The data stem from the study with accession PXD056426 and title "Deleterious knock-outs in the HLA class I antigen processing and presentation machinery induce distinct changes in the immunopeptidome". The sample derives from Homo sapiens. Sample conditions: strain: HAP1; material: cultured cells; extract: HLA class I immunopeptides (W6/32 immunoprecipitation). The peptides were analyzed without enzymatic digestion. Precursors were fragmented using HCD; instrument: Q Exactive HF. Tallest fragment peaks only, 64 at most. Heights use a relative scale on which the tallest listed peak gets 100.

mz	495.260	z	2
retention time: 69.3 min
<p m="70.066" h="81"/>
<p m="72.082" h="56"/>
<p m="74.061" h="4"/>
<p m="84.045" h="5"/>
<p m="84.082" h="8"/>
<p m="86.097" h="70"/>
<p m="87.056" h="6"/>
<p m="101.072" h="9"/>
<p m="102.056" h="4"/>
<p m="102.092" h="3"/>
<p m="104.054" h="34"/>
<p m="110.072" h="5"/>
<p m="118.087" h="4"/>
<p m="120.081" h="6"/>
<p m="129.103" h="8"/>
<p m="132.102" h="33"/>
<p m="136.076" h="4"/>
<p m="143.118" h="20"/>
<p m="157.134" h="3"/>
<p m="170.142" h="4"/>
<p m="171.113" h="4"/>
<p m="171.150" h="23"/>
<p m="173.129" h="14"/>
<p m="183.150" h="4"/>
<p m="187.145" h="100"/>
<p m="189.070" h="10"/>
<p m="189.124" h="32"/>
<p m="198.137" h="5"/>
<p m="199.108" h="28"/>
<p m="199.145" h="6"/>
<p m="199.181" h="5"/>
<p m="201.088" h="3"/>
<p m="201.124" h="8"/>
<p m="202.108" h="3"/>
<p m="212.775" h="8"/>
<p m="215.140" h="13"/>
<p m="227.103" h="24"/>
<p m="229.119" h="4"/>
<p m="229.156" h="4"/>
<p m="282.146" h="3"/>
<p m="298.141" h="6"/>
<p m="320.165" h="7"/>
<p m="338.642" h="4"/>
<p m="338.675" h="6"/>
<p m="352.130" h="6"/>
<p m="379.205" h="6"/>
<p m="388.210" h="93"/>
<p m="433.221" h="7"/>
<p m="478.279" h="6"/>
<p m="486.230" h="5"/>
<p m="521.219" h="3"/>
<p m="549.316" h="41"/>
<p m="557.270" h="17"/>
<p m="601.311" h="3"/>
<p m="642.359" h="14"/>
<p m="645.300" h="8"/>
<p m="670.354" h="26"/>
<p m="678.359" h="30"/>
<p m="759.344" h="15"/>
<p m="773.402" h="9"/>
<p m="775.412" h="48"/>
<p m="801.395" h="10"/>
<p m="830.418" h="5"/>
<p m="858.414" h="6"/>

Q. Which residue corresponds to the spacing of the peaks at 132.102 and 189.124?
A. With a residue mass of 57.021, glycine (G) matches the gap of 57.022.

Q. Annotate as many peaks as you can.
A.
m/z 132.102: y1 +L
m/z 189.124: y2 +G
m/z 320.165: y3 +M
m/z 486.230: b4
m/z 557.270: b5 +A
m/z 670.354: b6 +I
m/z 801.395: b7 +M
m/z 858.414: b8 +G
m/z 171.113: y2-H2O
m/z 642.359: a6
m/z 773.402: a7
m/z 830.418: a8
m/z 84.045: immonium E-H2O
m/z 86.097: immonium L/I
m/z 102.056: immonium E
m/z 104.054: immonium M

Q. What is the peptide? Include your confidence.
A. REAEAIMGL (confidence 99%)

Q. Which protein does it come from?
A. Ecotropic viral integration site 5 protein homolog (EVI5, O60447), residues 517 to 525.

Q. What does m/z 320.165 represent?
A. The peak at m/z 320.165 is y3: the last 3 residues (MGL), charge 1+.

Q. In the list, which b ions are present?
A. b4, b5, b6, b7 and b8.

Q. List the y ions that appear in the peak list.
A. y1, y2 and y3.